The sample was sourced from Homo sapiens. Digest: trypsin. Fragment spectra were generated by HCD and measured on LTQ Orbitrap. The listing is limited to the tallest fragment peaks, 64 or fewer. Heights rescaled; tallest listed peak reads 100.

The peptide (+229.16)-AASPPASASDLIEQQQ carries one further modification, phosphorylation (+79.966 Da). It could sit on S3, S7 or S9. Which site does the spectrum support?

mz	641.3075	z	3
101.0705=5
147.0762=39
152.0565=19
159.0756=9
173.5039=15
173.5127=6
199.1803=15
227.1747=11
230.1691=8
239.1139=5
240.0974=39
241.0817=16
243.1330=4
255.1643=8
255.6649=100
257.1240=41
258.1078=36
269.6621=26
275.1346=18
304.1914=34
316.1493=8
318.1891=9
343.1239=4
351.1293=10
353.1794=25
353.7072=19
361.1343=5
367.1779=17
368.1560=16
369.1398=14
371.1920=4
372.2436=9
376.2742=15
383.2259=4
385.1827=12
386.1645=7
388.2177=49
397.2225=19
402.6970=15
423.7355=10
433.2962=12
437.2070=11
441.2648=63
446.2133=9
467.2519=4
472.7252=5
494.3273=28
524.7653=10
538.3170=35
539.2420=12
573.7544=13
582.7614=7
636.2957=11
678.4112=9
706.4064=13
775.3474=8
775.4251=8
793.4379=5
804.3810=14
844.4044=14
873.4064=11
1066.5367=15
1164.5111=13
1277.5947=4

Take b3+ at 539.2420, b4+ at 636.2957 and b6+ at 804.3810: this evidence fits S3 and not S7. Take b3+ at 539.2420, b4+ at 636.2957 and b6+ at 804.3810: this evidence fits S3 and not S9. Position of the modification: S3. Written out: (+229.16)-AAS(+79.97)PPASASDLIEQQQ.

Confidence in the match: 0.99
Annotated peaks: 101.0705 [Imm-Q], 147.0762 [y1+], 230.1691 [intact tag], 257.1240 [y2-H2O+], 258.1078 [y2-NH3+], 275.1346 [y2+], 316.1493 [int SDL], 353.1794 [int PPAS], 361.1343 [int SASD], 371.1920 [int IEQ], 372.2436 [b2+], 385.1827 [y3-H2O+], 386.1645 [y3-NH3+], 441.2648 [b3-H3PO4+], 538.3170 [b4-H3PO4+], 539.2420 [b3+], 636.2957 [b4+], 706.4064 [b6-H3PO4+], 793.4379 [b7-H3PO4+], 804.3810 [b6+], 873.4064 [b7-H2O+], 1066.5367 [b10-H3PO4+], 1164.5111 [b10+], 1277.5947 [b11+]